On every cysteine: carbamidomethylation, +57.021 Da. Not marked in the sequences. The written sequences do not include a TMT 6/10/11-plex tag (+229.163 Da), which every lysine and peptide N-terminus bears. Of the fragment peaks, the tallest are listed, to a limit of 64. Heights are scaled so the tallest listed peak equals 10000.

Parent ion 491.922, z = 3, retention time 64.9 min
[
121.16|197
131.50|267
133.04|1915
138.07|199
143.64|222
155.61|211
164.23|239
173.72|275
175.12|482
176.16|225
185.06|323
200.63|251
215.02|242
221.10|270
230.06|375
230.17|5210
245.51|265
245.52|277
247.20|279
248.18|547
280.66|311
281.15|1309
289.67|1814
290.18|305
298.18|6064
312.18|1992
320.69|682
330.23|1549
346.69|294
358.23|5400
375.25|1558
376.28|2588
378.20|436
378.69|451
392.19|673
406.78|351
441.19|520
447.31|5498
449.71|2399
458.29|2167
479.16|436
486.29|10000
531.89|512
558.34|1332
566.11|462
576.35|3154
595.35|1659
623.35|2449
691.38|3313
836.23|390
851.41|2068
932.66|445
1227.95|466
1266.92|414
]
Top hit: QQHCDEAK (prob. 0.99)
Mods: only the fixed ones | Elemental formula: C55[13C]8H102N16[15N]2O20S | Backbone bonds with an ion: 7 of 7 | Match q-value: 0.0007 | Protein match: Large ribosomal subunit protein uL1 (RPL10A, P62906) | Taxon: Homo sapiens | Cleavage: one end was not made by the enzyme
Fragment assignments: b2 = 486.29, y2 = 447.31, b1 = 358.23, cleaved tag = 230.17, y4 = 691.38, y3 = 576.35, y1 = 376.28, b3 = 623.35, b5^2+ = 449.71, a2 = 458.29, y5 = 851.41, b3^2+ = 312.18, C(cam) immonium = 133.04, a3 = 595.35, a1 = 330.23, y3-H2O = 558.34, b4^2+ = 392.19, b5-NH3^2+ = 441.19

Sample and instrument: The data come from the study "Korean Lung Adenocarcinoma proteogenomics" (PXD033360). The sample analysed here came from Homo sapiens. Conditions of this sample: material: lung tissue; clinical group: never-smoker lung adenocarcinoma without EGFR or ALK alteration; extract: tryptic peptides, high-pH reversed-phase fraction, global proteome; fraction: 17. Proteins were proteolysed with trypsin. MS/MS on Q Exactive, fragmentation by HCD.